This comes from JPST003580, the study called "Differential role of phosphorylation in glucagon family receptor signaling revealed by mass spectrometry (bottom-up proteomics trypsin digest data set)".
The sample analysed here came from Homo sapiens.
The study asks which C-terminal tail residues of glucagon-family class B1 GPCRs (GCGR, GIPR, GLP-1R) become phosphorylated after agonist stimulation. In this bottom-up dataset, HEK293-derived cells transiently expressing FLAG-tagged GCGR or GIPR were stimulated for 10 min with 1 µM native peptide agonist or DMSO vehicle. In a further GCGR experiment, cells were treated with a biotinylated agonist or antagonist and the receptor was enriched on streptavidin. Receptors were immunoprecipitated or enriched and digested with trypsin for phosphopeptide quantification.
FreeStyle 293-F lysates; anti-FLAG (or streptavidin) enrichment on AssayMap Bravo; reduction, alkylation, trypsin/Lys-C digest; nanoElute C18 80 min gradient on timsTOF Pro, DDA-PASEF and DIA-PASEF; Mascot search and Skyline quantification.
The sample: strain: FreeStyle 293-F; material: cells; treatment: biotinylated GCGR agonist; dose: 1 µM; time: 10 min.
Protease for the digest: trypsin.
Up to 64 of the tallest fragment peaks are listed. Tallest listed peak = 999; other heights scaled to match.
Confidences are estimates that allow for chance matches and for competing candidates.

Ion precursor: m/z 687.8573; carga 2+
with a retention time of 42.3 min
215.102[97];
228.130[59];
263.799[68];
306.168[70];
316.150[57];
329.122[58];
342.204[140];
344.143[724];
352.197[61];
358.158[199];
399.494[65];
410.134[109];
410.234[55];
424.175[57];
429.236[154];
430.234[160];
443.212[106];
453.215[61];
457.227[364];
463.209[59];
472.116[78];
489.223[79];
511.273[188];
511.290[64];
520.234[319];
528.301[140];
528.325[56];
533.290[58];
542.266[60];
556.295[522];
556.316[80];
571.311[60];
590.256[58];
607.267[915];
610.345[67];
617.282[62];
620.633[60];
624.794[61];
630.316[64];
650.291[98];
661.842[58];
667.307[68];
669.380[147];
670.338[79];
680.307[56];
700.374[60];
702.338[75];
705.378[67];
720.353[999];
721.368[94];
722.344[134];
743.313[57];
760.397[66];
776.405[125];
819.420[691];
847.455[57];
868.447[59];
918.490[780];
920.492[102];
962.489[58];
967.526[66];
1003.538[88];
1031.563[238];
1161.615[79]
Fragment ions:
- 215.10: b2
- 316.15: a3
- 344.14: b3
- 358.16: int. DEI
- 457.23: b4
- 463.21: y4
- 520.23: y5
- 528.30: a5
- 556.30: b5
- 607.27: y6
- 702.34: y7-H2O
- 720.35: y7
- 819.42: y8
- 918.49: y9
- 1031.56: y10
Suggested sequence: VDEIVVLSGDNSK [99%]
Mods: none
Calculated monoisotopic mass: 1373.7038 Da
Backbone bonds with an ion: 8 of 12
Protein: Flotillin-2 (FLOT2, Q14254)
Position in protein: 378-390
Protein's organism: Homo sapiens
Measured neutral mass: 1373.700 Da
Order not fixed by the main ion series: V1-D2, D10-K13